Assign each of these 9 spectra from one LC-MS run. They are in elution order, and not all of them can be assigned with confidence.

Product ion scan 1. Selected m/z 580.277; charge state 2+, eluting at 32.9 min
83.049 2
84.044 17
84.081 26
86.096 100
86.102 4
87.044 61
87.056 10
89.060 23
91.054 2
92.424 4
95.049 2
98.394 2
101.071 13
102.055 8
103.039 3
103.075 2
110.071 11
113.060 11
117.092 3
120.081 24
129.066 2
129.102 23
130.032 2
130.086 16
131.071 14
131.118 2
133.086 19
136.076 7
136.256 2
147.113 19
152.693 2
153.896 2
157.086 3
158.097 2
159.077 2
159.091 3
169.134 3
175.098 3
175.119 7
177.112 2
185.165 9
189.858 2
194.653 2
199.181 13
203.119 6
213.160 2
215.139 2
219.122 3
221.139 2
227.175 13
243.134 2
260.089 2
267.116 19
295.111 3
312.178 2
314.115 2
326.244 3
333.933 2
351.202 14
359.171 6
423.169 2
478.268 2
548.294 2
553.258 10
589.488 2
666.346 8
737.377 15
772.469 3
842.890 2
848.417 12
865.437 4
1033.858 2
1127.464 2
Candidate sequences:
* M[+15.9949]FQALSDGFK [99%]
Calculated mass: 1158.5379 Da
Bonds covered: 6 of 9
Order not shown by the fragments: M1-F2, S6-D7, G8-F9
Peak labels:
* 86.096 = Imm-L/I
* 84.081 = Imm-K-NH3
* 120.081 = Imm-F
* 129.102 = y1-H2O
* 267.116 = a2
* 147.113 = y1
* 84.044 = Imm-Q-NH3
* 130.086 = y1-NH3
* 737.377 = y7
* 351.202 = y3
* 101.071 = Imm-Q
* 848.417 = y8-NH3
* 553.258 = y5
* 666.346 = y6
* 359.171 = b3-CH4SO
* 865.437 = y8
* 295.111 = b2
* 423.169 = b3
* 260.089 = int. SDG

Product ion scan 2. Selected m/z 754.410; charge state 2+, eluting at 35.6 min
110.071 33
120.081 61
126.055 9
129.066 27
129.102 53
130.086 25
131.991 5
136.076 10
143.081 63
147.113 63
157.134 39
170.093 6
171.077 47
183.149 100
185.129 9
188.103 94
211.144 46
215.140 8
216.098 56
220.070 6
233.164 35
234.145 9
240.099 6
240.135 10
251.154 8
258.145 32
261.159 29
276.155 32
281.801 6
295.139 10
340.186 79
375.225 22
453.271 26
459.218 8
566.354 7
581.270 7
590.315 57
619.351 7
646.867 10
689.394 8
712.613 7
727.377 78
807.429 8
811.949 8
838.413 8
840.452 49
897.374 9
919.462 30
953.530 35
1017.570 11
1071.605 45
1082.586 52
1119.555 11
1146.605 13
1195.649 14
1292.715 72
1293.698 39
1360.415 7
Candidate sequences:
* NTPIEILHSQVEK [99%]
Calculated mass: 1506.8042 Da
Bonds covered: 9 of 12
Order not shown by the fragments: N1-T2, P3-I4, S9-Q10
Peak labels:
* 183.149 = int. PI-CO
* 188.103 = a2
* 340.186 = int. PIE
* 727.377 = y6
* 1292.715 = y11
* 147.113 = y1
* 590.315 = y5
* 216.098 = b2
* 129.102 = y1-H2O
* 1082.586 = y9
* 840.452 = y7
* 211.144 = int. PI
* 953.530 = y8
* 110.071 = Imm-H
* 258.145 = y2-H2O
* 276.155 = y2
* 453.271 = int. PIEI
* 130.086 = y1-NH3
* 375.225 = y3
* 295.139 = b3-H2O
* 646.867 = y11 2+
* 566.354 = int. PIEIL

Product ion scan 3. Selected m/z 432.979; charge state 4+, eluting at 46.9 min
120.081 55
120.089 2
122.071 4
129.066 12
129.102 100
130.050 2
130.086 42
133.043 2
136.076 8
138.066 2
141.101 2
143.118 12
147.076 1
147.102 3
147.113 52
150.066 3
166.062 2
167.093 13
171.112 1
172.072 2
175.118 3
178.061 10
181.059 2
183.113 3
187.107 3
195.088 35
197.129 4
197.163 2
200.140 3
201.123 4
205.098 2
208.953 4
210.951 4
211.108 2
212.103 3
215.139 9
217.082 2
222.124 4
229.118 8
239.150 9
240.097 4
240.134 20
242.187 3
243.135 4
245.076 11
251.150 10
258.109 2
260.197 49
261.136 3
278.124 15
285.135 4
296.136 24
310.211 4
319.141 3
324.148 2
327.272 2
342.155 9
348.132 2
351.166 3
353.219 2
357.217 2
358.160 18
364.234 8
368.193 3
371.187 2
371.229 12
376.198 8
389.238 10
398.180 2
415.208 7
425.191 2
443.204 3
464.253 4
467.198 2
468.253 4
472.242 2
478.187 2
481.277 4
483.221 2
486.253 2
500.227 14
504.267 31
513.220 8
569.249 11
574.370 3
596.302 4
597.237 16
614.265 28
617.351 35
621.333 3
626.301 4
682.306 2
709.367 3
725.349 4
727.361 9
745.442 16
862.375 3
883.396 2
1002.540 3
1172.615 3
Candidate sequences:
* TGHFGNLEQKIDELK [99%]
Calculated mass: 1727.8842 Da
Bonds covered: 11 of 14
Order not shown by the fragments: T1-H3, E8-Q9
Peak labels:
* 129.102 = y1-H2O
* 120.081 = Imm-F
* 147.113 = y1
* 260.197 = y2
* 130.086 = y1-NH3
* 617.351 = y5
* 195.088 = int. GH
* 504.267 = y4
* 614.265 = b6
* 296.136 = b3
* 358.160 = int. IDE
* 597.237 = b6-NH3
* 745.442 = y6
* 278.124 = b3-H2O
* 500.227 = b5
* 167.093 = int. GH-CO
* 371.229 = y3-H2O
* 245.076 = int. DE
* 389.238 = y3
* 215.139 = int. LE-CO
* 342.155 = int. GHF
* 727.361 = b7
* 229.118 = int. ID
* 415.208 = a4
* 243.135 = int. LE
* 240.097 = int. EQ-H2O
* 285.135 = int. HF
* 201.123 = int. ID-CO
* 319.141 = int. FGN
* 443.204 = b4
* 242.187 = y2-H2O
* 1002.540 = y8
* 172.072 = int. GN
* 205.098 = int. FG
* 217.082 = int. DE-CO
* 425.191 = b4-H2O
* 486.253 = y4-H2O
* 258.109 = int. EQ

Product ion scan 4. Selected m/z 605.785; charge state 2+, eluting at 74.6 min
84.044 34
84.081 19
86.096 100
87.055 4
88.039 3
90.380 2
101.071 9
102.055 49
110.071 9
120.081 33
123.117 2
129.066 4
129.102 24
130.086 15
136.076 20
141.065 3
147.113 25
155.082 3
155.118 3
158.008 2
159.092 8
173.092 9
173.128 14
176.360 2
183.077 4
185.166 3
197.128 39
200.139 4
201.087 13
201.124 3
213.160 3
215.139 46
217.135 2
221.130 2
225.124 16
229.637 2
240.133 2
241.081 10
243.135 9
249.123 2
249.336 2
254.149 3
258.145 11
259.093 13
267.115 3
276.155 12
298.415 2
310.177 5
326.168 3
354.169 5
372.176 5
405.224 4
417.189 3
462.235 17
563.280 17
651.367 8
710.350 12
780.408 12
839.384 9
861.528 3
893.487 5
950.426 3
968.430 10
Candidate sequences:
* ELEEFTWEK [99%]
Calculated mass: 1209.5554 Da
Bonds covered: 7 of 8
Order not shown by the fragments: E1-L2
Peak labels:
* 86.096 = Imm-L/I
* 102.055 = a1
* 215.139 = a2
* 84.044 = Imm-E-H2O
* 120.081 = Imm-F
* 147.113 = y1
* 129.102 = y1-H2O
* 84.081 = Imm-K-NH3
* 462.235 = y3
* 563.280 = y4
* 225.124 = b2-H2O
* 130.086 = y1-NH3
* 259.093 = int. EE
* 710.350 = y5
* 276.155 = y2
* 258.145 = y2-H2O
* 968.430 = y7
* 241.081 = int. EE-H2O
* 243.135 = b2
* 839.384 = y6
* 159.092 = Imm-W
* 372.176 = b3
* 354.169 = b3-H2O
* 950.426 = y7-H2O
* 221.130 = int. FT-CO
* 249.123 = int. FT

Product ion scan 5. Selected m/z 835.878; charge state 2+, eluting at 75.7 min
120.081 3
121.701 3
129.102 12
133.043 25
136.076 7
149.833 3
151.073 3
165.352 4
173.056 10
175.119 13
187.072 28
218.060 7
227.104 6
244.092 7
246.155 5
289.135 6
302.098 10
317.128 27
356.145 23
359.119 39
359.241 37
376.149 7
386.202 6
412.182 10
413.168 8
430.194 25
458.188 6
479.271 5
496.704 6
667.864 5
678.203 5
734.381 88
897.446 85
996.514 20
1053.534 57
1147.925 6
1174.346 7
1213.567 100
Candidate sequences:
* DGEGVC[+57.0215]GVYPYDIAR [99%]
Calculated mass: 1669.7406 Da
Bonds covered: 11 of 14
Order not shown by the fragments: D1-G2, P10-D12
Peak labels:
* 1213.567 = y10
* 734.381 = y6
* 897.446 = y7
* 1053.534 = y9
* 359.119 = b4
* 359.241 = y3
* 187.072 = int. GE
* 317.128 = int. GVC[+57.0215]
* 430.194 = a5
* 133.043 = Imm-C(cam)
* 996.514 = y8
* 175.119 = y1
* 173.056 = b2
* 302.098 = b3
* 218.060 = int. C[+57.0215]G
* 376.149 = int. PYD
* 244.092 = int. GEG
* 136.076 = Imm-Y
* 458.188 = b5
* 246.155 = y2

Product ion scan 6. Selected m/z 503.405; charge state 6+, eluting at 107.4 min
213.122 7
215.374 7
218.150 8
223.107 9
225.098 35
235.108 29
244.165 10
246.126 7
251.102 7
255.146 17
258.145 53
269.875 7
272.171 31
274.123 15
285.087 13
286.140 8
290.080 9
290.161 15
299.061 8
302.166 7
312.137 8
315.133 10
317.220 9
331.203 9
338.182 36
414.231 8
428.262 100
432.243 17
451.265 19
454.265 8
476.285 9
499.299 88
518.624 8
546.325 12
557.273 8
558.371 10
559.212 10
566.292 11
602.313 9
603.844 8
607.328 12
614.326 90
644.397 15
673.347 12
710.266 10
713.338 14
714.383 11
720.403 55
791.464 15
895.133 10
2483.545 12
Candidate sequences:
* HSLLDFDKPVSYGAQAEEEWHYEHK [60%]
Peak labels:
* 338.182 = b3
* 225.098 = b2
* 451.265 = b4
* 713.338 = y5
* 566.292 = b5
Further peaks fit a co-eluting peptide: KIPDM[+15.9949]IFVIDVAK (3+, m/z 502.29): y2 218.150, y3 317.220, y4 432.243, b4 454.265, y6 644.397, b6 714.383, y7 791.464

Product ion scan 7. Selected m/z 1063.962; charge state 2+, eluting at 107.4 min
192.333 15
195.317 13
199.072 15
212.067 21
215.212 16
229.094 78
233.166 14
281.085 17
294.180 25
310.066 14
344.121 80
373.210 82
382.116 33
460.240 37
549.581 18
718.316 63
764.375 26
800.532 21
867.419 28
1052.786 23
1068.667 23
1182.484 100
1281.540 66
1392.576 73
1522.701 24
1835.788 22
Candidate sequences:
* NNDFNIQVFDSDEESPEK [90%]
Calculated mass: 2125.9076 Da
Bonds covered: 8 of 17
Order not shown by the fragments: F4-N5, F9-E14, P16-K18
Peak labels:
* 1182.484 = y10
* 373.210 = y3
* 344.121 = b3
* 229.094 = b2
* 1392.576 = b12-NH3
* 1281.540 = y11
* 718.316 = b6
* 460.240 = y4
* 1522.701 = y13
* 212.067 = b2-NH3

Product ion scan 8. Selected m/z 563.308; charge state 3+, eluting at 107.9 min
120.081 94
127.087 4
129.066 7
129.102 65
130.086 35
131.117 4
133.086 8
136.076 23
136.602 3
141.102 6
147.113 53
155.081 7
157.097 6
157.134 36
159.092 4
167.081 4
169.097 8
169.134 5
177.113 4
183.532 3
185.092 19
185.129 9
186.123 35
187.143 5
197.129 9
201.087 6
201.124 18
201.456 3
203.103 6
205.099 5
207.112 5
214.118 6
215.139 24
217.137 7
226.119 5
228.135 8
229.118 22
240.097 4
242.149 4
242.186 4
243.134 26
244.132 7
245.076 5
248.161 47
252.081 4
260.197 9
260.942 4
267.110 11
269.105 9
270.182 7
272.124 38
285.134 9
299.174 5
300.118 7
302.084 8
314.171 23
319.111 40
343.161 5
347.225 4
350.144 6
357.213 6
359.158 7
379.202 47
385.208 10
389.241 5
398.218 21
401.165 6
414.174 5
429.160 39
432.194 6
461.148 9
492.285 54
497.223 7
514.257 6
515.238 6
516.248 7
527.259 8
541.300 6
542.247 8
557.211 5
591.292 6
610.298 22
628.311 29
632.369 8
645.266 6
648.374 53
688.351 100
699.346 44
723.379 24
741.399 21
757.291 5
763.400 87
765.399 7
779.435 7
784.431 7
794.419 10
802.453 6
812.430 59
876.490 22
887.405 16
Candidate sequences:
* IFHETLALDGVIMTK [99%]
Calculated mass: 1686.9015 Da
Bonds covered: 11 of 14
Order not shown by the fragments: I1-H3, G10-V11
Peak labels:
* 120.081 = Imm-F
* 763.400 = y7
* 129.102 = y1-H2O
* 812.430 = b7
* 492.285 = y4
* 147.113 = y1
* 648.374 = y6
* 379.202 = y3
* 248.161 = y2
* 272.124 = int. DGV
* 157.134 = int. LA-CO
* 130.086 = y1-NH3
* 628.311 = b5
* 723.379 = b6-H2O
* 215.139 = int. TL
* 876.490 = y8
* 229.118 = int. LD
* 610.298 = b5-H2O
* 741.399 = b6
* 398.218 = b3
* 201.124 = int. LD-CO
* 267.110 = int. HE
* 794.419 = b7-H2O
* 385.208 = int. LDGV
* 185.129 = int. LA
* 285.134 = int. FH
* 197.129 = int. TL-H2O
* 527.259 = b4
* 784.431 = a7
* 270.182 = int. GVI
* 157.097 = int. GV
* 187.143 = int. TL-CO

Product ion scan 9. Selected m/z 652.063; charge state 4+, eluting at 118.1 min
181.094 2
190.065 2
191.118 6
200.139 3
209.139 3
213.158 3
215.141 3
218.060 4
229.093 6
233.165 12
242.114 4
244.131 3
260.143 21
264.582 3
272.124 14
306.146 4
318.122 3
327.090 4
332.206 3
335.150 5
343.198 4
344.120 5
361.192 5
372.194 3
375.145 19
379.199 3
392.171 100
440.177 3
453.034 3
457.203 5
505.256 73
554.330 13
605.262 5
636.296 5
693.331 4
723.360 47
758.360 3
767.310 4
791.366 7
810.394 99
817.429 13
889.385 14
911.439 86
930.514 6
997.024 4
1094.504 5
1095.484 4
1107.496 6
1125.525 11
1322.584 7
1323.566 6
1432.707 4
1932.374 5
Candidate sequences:
* MKTEDFHHVIDNNLTSAFIGC[+57.0215]R [99%]
Calculated mass: 2604.2213 Da
Bonds covered: 12 of 21
Order not shown by the fragments: M1-K2, E4-D5, F6-H7, H8-V9, I10-N13, A17-F18, C21-R22
Peak labels:
* 392.171 = y3
* 810.394 = y7
* 911.439 = y8
* 505.256 = y4
* 723.360 = y6
* 260.143 = b2
* 375.145 = y3-NH3
* 889.385 = b7
* 1125.525 = b9
* 791.366 = b13 2+
* 1107.496 = b9-H2O
* 229.093 = int. NN
* 605.262 = b5
* 361.192 = b3
* 457.203 = int. IDNN
* 344.120 = int. DNN
* 335.150 = y2
* 218.060 = int. GC[+57.0215]
* 306.146 = int. SAF
* 213.158 = int. VI
* 318.122 = y2-NH3
* 215.141 = int. LT
* 190.065 = int. GC[+57.0215]-CO

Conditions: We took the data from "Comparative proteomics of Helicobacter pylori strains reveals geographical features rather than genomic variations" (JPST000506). Conditions of this sample: organism: Helicobacter pylori. The proteins had been digested by trypsin.